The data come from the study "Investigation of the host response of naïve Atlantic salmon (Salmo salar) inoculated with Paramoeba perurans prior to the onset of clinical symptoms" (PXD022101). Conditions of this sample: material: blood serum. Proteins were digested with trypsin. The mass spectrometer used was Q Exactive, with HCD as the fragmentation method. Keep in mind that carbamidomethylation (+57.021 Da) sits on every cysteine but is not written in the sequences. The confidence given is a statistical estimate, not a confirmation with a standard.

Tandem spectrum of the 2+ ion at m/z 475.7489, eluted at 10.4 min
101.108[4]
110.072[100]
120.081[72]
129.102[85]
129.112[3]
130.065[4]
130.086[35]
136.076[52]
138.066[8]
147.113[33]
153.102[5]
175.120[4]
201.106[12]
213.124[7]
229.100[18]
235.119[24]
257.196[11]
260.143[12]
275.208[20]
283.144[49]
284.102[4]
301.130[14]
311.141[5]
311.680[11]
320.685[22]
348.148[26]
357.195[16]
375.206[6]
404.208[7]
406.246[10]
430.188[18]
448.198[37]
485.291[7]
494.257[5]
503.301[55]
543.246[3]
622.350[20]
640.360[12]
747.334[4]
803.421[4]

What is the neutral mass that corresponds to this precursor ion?
The expression (m/z − 1.00728) × 2 evaluates to 949.483 Da.

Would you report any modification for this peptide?
No modification to report.

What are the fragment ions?
| m/z | ion |
|---|---|
| 147.113 | y1 |
| 275.208 | y2 |
| 406.246 | y3 |
| 503.301 | y4 |
| 640.360 | y5 |
| 320.685 | y5²⁺ |
| 803.421 | y6 |
| 311.141 | b2 |
| 448.198 | b3 |
| 129.102 | y1-H2O |
| 130.086 | y1-NH3 |
| 257.196 | y2-H2O |
| 485.291 | y4-H2O |
| 430.188 | b3-H2O |
| 283.144 | a2 |
| 201.106 | internal PM-CO |
| 229.100 | internal PM |
| 235.119 | internal HP |
| 260.143 | internal MK |
| 301.130 | internal YH |
| 357.195 | internal PMK |
| 494.257 | internal HPMK |
| 101.108 | imm K |
| 110.072 | imm H |
| 120.081 | imm F |
| 136.076 | imm Y |

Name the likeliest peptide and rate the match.
FYHPMKK
Certainty: confident, 99%

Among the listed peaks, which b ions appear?
b2 and b3.

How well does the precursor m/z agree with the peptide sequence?
m/z calculated: 475.7495. Resulting error: -1.2 ppm.

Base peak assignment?
At m/z 110.072 the ion is imm H, which denotes the immonium ion of histidine.